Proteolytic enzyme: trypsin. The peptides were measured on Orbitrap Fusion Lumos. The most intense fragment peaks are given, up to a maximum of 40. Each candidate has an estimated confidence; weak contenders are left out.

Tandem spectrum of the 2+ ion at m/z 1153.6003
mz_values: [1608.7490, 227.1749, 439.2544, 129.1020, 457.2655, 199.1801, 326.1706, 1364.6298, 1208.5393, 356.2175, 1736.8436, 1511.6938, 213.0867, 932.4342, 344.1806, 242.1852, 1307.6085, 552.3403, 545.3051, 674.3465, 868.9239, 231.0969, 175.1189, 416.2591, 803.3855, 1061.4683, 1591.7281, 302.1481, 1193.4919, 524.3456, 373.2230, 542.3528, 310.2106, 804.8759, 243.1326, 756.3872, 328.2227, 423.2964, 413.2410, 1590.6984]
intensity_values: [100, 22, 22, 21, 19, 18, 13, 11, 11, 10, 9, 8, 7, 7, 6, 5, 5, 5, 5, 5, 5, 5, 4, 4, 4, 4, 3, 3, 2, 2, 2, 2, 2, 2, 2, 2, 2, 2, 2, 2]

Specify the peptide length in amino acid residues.
19 residues in total.

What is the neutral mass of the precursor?
It is 2305.186 Da, since (m/z − 1.00728) × 2 gives that value.

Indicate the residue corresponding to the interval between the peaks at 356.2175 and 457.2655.
The separation is 101.0480, consistent with threonine (T) at residue mass 101.0477.

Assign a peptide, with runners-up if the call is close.
LIETLKPFGVFEEEEELQR
Estimated probability: 99%

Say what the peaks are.
175.1189,y(1)
199.1801,a(2)
213.0867,int(ET-H2O)
227.1749,b(2)
231.0969,int(ET)
242.1852,int(LK)
243.1326,int(IE)
302.1481,int(PFG)
326.1706,int(IET-H2O)
328.2227,a(3)
344.1806,int(IET)
356.2175,b(3)
373.2230,int(KPF)
416.2591,y(3)
439.2544,b(4)-H2O
457.2655,b(4)
545.3051,y(4)
552.3403,b(5)-H2O
674.3465,y(5)
803.3855,y(6)
804.8759,y(13)++
868.9239,y(14)++
932.4342,y(7)
1061.4683,y(8)
1208.5393,y(9)
1307.6085,y(10)
1364.6298,y(11)
1511.6938,y(12)
1591.7281,y(13)-NH3
1608.7490,y(13)
1736.8436,y(14)

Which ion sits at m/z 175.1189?
The peak at m/z 175.1189 is y(1): the last residue (R), charge 1+.

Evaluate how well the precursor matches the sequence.
The m/z calculates to 1153.5994, so the error is +0.8 ppm.